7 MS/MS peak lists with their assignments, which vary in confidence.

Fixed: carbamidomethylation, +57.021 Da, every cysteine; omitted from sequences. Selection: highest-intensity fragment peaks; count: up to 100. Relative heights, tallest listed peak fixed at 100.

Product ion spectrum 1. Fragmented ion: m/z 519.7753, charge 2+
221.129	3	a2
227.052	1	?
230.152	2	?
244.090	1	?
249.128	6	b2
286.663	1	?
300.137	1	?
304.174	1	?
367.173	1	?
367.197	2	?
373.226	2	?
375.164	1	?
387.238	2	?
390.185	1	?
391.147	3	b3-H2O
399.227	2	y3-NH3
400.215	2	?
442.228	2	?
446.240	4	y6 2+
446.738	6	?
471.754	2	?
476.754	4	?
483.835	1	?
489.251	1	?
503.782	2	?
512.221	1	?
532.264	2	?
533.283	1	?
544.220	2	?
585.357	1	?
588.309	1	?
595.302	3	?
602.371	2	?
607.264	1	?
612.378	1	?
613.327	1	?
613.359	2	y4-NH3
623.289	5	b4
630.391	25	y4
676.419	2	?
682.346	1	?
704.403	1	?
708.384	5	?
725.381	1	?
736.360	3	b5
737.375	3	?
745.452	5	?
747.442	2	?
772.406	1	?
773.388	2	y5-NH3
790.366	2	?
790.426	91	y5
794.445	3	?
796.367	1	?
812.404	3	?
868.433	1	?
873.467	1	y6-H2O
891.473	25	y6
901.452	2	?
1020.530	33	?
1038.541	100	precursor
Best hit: FTCK(+86.04)LQR (0.90)
Precursor error: +3.1 ppm | Bond coverage: 5 of 6 | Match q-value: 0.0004 | Protein match: Transmembrane and immunoglobulin domain-containing protein 1 (Tmigd1, Q9D7L8)

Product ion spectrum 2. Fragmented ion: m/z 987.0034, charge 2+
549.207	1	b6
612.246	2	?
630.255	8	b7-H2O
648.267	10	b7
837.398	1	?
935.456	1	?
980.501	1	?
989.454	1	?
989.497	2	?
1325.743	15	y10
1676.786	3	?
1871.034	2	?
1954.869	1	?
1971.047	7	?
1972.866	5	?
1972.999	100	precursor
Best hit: GMGDSTVPEQQK(+86.04)VELLR (0.35)

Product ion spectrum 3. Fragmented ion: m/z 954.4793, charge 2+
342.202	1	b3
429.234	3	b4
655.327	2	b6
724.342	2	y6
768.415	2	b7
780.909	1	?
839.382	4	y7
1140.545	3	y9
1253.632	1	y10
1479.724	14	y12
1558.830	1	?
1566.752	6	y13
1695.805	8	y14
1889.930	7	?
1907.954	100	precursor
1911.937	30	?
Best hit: IVESPELSK(+86.04)DEDYLGK (0.40)

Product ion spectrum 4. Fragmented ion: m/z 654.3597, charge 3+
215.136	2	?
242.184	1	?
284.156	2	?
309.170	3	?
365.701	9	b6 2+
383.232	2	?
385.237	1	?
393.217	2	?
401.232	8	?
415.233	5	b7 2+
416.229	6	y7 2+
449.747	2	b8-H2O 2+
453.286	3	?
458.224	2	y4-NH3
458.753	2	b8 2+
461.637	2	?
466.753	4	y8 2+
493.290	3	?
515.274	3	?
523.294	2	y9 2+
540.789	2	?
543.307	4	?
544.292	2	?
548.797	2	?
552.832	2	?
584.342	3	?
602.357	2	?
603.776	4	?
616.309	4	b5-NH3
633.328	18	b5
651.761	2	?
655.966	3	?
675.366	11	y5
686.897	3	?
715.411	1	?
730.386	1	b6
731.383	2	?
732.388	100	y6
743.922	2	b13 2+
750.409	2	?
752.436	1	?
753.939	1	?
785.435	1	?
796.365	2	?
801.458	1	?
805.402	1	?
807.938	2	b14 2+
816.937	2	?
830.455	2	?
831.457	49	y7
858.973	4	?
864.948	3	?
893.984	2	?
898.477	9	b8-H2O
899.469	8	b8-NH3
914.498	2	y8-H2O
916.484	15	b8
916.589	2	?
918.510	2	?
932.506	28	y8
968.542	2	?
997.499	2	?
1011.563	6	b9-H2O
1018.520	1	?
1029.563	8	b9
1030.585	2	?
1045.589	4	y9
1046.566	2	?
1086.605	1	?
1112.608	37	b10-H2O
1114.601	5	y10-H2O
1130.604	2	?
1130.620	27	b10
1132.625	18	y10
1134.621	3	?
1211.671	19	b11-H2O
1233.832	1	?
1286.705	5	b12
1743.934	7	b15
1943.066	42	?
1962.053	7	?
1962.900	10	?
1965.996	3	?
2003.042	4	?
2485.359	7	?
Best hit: KYNINPVSLTVGK(+72.02)QEAK (0.90)
Precursor error: -2.9 ppm | Bond coverage: 11 of 16 | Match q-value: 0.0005 | Protein match: Alpha-aminoadipic semialdehyde synthase, mitochondrial (Aass, Q99K67)

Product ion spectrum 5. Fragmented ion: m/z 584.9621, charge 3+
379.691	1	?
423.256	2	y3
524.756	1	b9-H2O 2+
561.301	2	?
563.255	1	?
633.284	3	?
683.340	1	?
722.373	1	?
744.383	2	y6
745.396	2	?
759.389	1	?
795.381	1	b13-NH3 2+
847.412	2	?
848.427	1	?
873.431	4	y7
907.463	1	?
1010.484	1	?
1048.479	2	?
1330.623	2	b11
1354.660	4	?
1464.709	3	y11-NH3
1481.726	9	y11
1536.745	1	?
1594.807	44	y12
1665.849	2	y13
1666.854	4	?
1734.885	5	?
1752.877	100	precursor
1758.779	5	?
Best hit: SALQHEK(+86.04)EGYTIYK (0.85)
Precursor error: -4.9 ppm | Bond coverage: 6 of 13 | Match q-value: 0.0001 | Protein match: Clustered mitochondria protein homolog (Cluh, Q5SW19)

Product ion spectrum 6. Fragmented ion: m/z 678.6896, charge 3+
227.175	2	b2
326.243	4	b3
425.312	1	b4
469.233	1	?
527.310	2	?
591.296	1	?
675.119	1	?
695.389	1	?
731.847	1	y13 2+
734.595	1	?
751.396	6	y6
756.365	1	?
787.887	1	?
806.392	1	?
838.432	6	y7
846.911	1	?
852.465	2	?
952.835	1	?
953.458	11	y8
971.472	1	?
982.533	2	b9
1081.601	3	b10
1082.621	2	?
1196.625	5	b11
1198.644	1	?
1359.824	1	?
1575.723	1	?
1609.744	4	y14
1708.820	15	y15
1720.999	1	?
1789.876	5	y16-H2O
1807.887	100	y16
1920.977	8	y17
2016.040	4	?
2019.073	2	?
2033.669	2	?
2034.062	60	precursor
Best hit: LIVVFHTDGVDSGEK(+86.04)GFK (0.90)
Precursor error: +0.0 ppm | Bond coverage: 9 of 17 | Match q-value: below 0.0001 | Protein match: Cubilin (Cubn, Q9JLB4)

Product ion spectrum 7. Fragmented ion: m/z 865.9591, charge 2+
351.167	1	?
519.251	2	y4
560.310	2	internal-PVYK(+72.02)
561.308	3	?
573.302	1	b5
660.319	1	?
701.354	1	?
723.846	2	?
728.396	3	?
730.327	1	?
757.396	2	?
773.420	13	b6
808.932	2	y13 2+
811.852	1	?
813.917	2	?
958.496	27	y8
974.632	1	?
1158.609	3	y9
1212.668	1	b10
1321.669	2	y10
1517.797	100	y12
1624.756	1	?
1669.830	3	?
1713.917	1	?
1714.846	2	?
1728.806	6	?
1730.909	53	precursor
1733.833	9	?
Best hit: NVPVYK(+72.02)PQTLDTQR (0.40)

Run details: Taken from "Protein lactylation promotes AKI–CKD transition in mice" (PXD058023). The sample was taken from Mus musculus. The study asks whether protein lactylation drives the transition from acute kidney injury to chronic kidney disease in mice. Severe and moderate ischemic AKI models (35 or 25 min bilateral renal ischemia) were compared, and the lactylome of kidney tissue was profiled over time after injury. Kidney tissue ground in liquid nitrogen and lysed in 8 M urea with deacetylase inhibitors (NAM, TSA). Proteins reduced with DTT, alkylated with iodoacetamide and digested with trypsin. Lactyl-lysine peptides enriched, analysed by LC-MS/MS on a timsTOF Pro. Digestion enzyme: trypsin. The spectra were recorded on timsTOF Pro. Fragments with a clear isotope pattern were recalculated as singly charged ions.